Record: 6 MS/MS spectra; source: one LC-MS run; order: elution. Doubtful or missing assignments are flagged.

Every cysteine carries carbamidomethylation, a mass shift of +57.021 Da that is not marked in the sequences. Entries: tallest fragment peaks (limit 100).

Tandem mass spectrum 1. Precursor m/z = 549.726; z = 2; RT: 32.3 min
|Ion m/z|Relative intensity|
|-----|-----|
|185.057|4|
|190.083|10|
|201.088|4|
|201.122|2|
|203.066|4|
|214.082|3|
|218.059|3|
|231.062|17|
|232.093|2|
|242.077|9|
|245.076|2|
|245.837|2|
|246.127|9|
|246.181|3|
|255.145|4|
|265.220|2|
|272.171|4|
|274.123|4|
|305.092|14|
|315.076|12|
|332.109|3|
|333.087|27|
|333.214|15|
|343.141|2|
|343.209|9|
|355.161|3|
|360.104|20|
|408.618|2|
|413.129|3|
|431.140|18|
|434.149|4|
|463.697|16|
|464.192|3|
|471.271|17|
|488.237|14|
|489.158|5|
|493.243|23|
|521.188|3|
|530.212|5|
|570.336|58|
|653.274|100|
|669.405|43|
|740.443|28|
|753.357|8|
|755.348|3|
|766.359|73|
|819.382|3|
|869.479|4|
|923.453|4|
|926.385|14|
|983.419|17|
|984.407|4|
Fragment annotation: 246.181 = y2+, 333.214 = y3+, 493.243 = y4+, 653.274 = y5+, 766.359 = y6+, 926.385 = y7+, 463.697 = y7++, 983.419 = y8+, 333.087 = b3+, 315.076 = b3-H2O+, 305.092 = a3+, 218.059 = internal GC, 246.127 = internal CL-CO, 274.123 = internal CL, 434.149 = internal CLC, 521.188 = internal LCCS
Proposed peptides:
* N[Deamidated]GCLCCSVK, 99%
Cleavages seen: 7 of 8
Residues whose order the peaks leave open: V8-K9
Probable second peptide in the scan: DDEAVVQAPR, charge 2, m/z 550.27; its peaks: 231.062 = b2+, 272.171 = y2+, 343.209 = y3+, 360.104 = b3+, 431.140 = b4+, 471.271 = y4+, 530.212 = b5+, 570.336 = y5+, 669.405 = y6+, 740.443 = y7+, 869.479 = y8+

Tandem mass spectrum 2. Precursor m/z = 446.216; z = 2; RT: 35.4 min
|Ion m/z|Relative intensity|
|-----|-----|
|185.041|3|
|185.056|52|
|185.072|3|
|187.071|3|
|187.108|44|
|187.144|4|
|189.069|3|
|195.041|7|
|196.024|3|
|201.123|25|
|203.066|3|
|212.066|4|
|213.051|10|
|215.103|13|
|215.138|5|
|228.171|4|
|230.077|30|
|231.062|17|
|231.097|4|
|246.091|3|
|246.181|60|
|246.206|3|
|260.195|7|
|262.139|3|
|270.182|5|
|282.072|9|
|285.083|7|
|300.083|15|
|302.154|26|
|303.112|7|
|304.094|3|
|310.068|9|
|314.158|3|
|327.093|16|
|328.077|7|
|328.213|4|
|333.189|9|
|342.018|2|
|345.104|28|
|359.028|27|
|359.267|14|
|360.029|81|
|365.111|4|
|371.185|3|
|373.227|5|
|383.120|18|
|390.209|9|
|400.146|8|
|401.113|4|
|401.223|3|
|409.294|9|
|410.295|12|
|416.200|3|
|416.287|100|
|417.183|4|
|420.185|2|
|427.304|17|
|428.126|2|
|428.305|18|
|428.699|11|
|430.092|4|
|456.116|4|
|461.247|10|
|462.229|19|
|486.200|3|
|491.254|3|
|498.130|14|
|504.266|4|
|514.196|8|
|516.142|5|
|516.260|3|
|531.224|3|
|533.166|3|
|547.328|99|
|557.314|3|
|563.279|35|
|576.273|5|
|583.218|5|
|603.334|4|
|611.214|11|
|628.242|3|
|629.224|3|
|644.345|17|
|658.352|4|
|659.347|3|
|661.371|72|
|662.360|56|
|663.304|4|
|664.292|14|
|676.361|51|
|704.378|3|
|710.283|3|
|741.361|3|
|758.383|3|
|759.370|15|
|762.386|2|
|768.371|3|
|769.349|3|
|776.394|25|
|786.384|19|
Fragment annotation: 246.181 = y2+, 359.267 = y3+, 416.287 = y4+, 547.328 = y5+, 662.360 = y6+, 776.394 = y7+, 230.077 = b2+, 345.104 = b3+, 533.166 = b5+, 228.171 = y2-H2O+, 759.370 = y7-NH3+, 212.066 = b2-H2O+, 213.051 = b2-NH3+, 327.093 = b3-H2O+, 328.077 = b3-NH3+, 516.142 = b5-NH3+, 628.242 = b6-H2O+, 629.224 = b6-NH3+, 270.182 = internal GLV, 302.154 = internal MGL, 304.094 = internal N[Deamidated]MG, 401.223 = internal MGLV, 417.183 = internal N[Deamidated]MGL
Proposed peptides:
* DNN[Deamidated]MGLVK, 80%
* DN[Deamidated]NMGLVK, 15%
Protein match: COP9 signalosome complex subunit 3 (COPS3, Q9UNS2)

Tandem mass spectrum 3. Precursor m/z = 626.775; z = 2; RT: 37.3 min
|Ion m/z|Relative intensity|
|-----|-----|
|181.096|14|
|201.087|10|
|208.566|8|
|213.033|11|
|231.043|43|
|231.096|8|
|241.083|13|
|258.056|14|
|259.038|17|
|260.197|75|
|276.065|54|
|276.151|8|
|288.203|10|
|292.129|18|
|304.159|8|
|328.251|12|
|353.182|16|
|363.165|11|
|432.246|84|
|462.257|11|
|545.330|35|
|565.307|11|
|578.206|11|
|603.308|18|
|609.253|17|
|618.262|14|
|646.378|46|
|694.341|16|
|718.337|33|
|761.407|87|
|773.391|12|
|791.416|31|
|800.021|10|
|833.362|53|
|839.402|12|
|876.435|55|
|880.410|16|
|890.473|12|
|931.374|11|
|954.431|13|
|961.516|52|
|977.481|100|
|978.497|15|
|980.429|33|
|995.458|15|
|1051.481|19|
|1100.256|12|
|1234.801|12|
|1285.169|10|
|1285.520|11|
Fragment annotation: 260.197 = y2+, 432.246 = y4+, 545.330 = y5+, 646.378 = y6+, 761.407 = y7+, 876.435 = y8+, 977.481 = y9+, 276.065 = b2+, 258.056 = b2-H2O+, 259.038 = b2-NH3+, 618.262 = p-NH3++
Proposed peptides:
* CN[Deamidated]TDDTIGDLK, 99%
Cleavages seen: 7 of 10
Protein match: Ubiquitin-like protein 5 (UBL5, Q9BZL1)
Residues whose order the peaks leave open: C1-N2, G8-D9, L10-K11

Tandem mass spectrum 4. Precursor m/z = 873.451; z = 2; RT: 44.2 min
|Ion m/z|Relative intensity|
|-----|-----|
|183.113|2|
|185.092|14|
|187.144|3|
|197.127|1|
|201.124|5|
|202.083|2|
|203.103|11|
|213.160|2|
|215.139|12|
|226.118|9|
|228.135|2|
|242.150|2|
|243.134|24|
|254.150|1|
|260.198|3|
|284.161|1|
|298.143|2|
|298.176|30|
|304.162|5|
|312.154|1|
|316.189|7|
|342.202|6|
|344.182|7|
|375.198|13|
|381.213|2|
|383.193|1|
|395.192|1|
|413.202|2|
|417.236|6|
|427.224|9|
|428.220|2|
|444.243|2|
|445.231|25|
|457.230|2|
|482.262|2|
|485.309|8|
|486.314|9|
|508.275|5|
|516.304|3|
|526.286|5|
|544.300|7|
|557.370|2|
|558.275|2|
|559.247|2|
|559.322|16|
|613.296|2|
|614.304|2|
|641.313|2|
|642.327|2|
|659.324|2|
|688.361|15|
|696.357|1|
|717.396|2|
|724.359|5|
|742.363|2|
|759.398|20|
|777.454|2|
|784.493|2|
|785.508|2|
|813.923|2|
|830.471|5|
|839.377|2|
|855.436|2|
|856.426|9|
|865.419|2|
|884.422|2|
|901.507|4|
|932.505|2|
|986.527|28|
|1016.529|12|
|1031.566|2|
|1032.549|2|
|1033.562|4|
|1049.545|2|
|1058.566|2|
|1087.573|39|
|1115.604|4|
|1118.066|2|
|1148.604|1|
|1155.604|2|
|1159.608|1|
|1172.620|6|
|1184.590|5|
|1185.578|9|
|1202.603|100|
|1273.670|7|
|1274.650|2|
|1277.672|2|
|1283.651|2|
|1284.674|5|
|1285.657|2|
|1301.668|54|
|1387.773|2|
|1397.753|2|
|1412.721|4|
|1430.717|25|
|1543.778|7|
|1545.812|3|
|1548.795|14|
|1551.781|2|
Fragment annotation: 304.162 = y2+, 375.198 = y3+, 559.322 = y5+, 688.361 = y6+, 759.398 = y7+, 986.527 = y9+, 1087.573 = y10+, 1202.603 = y11+, 1301.668 = y12+, 1430.717 = y13+, 1543.778 = y14+, 203.103 = b2+, 316.189 = b3+, 445.231 = b4+, 544.300 = b5+, 659.324 = b6+, 428.220 = y4-H2O+, 1184.590 = y11-H2O+, 1185.578 = y11-NH3+, 642.327 = y12-H2O++, 1412.721 = y13-H2O+, 813.923 = y15-H2O++, 185.092 = b2-H2O+, 298.176 = b3-H2O+, 427.224 = b4-H2O+, 526.286 = b5-H2O+, 641.313 = b6-H2O+, 742.363 = b7-H2O+, 855.436 = b8-H2O+, 856.426 = b8-NH3+, 1283.651 = b12-NH3+, 417.236 = a4+, 516.304 = a5+, 187.144 = internal TL-CO, 197.127 = internal TL-H2O, 215.139 = internal TL, 228.135 = internal LN, 243.134 = internal LQ[Deamidated], 342.202 = internal LQ[Deamidated]V, 344.182 = internal TLQ[Deamidated], 457.230 = internal LQ[Deamidated]VD
Proposed peptides:
* TTLQ[Deamidated]VDTLNAELAAER, 99%
Cleavages seen: 11 of 15
Protein match: Myosin-10 (MYH10, P35580)
Residues whose order the peaks leave open: L8-N9, L12-A13, E15-R16

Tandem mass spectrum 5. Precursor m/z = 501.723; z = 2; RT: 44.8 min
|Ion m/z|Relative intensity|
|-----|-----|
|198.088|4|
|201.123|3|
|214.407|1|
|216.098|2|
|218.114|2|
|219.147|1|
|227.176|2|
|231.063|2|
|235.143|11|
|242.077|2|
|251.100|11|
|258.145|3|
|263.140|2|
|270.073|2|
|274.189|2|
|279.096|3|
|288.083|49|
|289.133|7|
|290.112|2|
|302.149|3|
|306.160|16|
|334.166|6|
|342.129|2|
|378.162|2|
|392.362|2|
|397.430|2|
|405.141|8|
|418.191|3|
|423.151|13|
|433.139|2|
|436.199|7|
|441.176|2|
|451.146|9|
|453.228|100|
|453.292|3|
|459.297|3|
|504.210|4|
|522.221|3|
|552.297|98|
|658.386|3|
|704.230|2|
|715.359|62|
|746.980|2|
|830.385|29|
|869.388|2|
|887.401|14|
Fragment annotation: 306.160 = y2+, 453.228 = y3+, 552.297 = y4+, 715.359 = y5+, 830.385 = y6+, 887.401 = y7+, 288.083 = b3+, 451.146 = b4+, 289.133 = y2-NH3+, 436.199 = y3-NH3+, 270.073 = b3-H2O+, 433.139 = b4-H2O+, 423.151 = a4+, 235.143 = internal YV-CO, 263.140 = internal YV, 279.096 = internal DY
Proposed peptides:
* N[Deamidated]GDYVFMR, 99%
Cleavages seen: 6 of 7
Protein match: Glucose-induced degradation protein 4 homolog (GID4, Q8IVV7)
Residues whose order the peaks leave open: M7-R8

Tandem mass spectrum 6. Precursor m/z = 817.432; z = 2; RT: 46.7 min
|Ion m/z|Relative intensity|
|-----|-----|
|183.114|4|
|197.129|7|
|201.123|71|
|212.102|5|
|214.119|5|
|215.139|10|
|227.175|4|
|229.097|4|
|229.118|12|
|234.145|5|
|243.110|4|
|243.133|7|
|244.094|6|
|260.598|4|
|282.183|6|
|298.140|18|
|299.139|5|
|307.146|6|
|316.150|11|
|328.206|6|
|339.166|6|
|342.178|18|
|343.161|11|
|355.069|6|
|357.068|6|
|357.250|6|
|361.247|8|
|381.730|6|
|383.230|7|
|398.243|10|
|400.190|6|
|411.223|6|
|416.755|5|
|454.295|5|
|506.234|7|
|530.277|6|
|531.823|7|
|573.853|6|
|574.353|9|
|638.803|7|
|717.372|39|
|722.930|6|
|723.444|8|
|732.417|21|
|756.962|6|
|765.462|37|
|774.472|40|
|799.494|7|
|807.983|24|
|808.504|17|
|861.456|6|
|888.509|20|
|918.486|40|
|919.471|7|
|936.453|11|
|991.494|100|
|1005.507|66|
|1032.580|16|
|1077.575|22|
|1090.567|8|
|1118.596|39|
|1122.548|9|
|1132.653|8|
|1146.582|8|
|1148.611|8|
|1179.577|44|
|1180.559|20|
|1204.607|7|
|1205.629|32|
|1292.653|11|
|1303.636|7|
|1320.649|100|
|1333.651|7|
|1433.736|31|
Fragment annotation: 361.247 = y3+, 732.417 = y6+, 861.456 = y7+, 918.486 = y8+, 1005.507 = y9+, 1118.596 = y10+, 1205.629 = y11+, 1320.649 = y12+, 1433.736 = y13+, 717.372 = y13++, 201.123 = b2+, 1303.636 = y12-NH3+, 183.114 = b2-H2O+, 411.223 = b4-H2O+, 298.140 = internal LN[Deamidated]S-H2O, 316.150 = internal LN[Deamidated]S
Proposed peptides:
* SILN[Deamidated]SLSGEELETLK, 99%
Cleavages seen: 9 of 14
Protein match: Protein FAM114A2 (FAM114A2, Q9NRY5)
Residues whose order the peaks leave open: S1-I2, E10-E12, T13-K15

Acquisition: The sample analysed here came from Homo sapiens. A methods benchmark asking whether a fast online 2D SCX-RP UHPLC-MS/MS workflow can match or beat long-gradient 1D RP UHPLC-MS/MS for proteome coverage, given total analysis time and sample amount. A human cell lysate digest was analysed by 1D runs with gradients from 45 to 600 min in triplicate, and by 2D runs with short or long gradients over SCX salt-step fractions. Experimental condition: run type: fraction series; material: cell lysate tryptic digest; method: 2D SCX-RP UHPLC-MS/MS, short gradients; fraction: SCX 5 mM salt step. Digestion: trypsin. The fragments were produced by HCD.